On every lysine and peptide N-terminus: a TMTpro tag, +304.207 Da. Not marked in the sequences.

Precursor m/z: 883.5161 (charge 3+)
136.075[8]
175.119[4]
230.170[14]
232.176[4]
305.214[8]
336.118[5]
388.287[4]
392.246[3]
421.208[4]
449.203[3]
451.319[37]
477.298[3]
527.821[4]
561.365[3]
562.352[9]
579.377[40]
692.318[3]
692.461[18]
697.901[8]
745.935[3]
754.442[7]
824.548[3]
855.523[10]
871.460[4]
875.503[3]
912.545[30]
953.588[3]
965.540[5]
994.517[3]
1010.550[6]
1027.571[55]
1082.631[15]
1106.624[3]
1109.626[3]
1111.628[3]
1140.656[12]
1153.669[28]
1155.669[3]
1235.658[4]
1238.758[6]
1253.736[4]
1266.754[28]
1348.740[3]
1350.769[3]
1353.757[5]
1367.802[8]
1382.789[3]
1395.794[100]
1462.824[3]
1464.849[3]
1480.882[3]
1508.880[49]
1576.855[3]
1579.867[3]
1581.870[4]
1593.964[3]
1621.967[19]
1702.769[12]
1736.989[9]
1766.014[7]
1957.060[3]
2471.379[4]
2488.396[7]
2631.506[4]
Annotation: 136.08 = imm(Y) | 305.21 = whole tag | 336.12 = int N(+0.98)GY | 392.25 = b1 | 449.20 = int IN(+0.98)GY | 451.32 = y1 | 477.30 = b3++ | 561.37 = y2-H2O | 562.35 = y2-NH3 | 579.38 = y2 | 692.46 = y3 | 745.94 = b8-H2O++ | 824.55 = b2 | 855.52 = y4 | 912.55 = y5 | 953.59 = b3 | 1010.55 = y6-NH3 | 1027.57 = y6 | 1082.63 = b4 | 1140.66 = y7 | 1153.67 = b5 | 1238.76 = a6 | 1253.74 = y8 | 1266.75 = b6 | 1367.80 = a7 | 1382.79 = y9 | 1395.79 = b7 | 1480.88 = a8 | 1508.88 = b8 | 1593.96 = a9 | 1621.97 = b9 | 1736.99 = b10 | 1957.06 = b12
Best candidate: SKEEALELIN(+0.98)GYIQK [firm]
Modified residues: deamidation on N10 | Elemental formula: C101[13C]21H201N21[15N]6O36 | Bonds covered: 14 of 14 | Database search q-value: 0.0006 | Species: Mus musculus | Observed mass: 2647.526 Da | Order taken from the database: none

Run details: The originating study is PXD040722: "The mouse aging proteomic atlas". This one is from Mus musculus. Recorded for this sample: strain: C57BL/6J; genotype: wild type; mixed in run: ages 6, 15, 24 and 30 months. Digest: trypsin. MS used: Orbitrap Fusion Lumos.